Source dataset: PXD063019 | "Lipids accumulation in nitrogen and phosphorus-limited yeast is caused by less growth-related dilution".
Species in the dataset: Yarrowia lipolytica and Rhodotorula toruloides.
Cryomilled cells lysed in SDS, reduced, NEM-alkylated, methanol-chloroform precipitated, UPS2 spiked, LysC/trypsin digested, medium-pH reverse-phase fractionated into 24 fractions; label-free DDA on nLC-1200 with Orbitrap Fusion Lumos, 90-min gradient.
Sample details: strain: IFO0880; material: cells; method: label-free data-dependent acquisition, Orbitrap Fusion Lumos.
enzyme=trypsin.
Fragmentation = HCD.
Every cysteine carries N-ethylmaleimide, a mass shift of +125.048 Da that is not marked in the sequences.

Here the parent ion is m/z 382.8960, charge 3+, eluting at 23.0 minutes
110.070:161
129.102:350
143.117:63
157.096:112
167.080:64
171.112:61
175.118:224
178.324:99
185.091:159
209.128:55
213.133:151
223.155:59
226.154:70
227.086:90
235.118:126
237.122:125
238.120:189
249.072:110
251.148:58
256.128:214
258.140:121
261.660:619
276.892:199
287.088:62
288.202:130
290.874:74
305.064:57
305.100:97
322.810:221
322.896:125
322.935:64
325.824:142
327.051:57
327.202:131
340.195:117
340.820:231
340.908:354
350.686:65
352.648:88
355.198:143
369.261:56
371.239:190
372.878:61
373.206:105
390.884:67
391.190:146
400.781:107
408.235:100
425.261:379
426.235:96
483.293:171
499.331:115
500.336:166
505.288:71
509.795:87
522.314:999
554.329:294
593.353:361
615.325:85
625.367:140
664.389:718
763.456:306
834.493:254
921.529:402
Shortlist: {"KPSAVAAPHLR": "99%"}
Mods: none
Formula: C51H87N17O13
Bond coverage: 10 of 10
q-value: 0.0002
Stretches of unproven order: none
Assignments: immonium H = 110.070, internal AV-CO = 143.117, b(3)^2 = 157.096, internal PS-H2O = 167.080, internal AV = 171.112, y(1) = 175.118, internal PS = 185.091, b(2)-NH3 = 209.128, y(3)^2 = 213.133, internal HL-CO = 223.155, b(2) = 226.154, internal PH = 235.118, internal PSA-H2O = 238.120, internal HL = 251.148, internal PSA = 256.128, y(4)^2 = 261.660, y(2) = 288.202, y(10)^3 = 340.195, internal PSAV = 355.198, y(3)-NH3 = 408.235, y(3) = 425.261, internal PSAVA = 426.235, b(5) = 483.293, y(4)-NH3 = 505.288, y(10)^2 = 509.795, y(4) = 522.314, b(6) = 554.329, y(5) = 593.353, b(7) = 625.367, y(6) = 664.389, y(7) = 763.456, y(8) = 834.493, y(9) = 921.529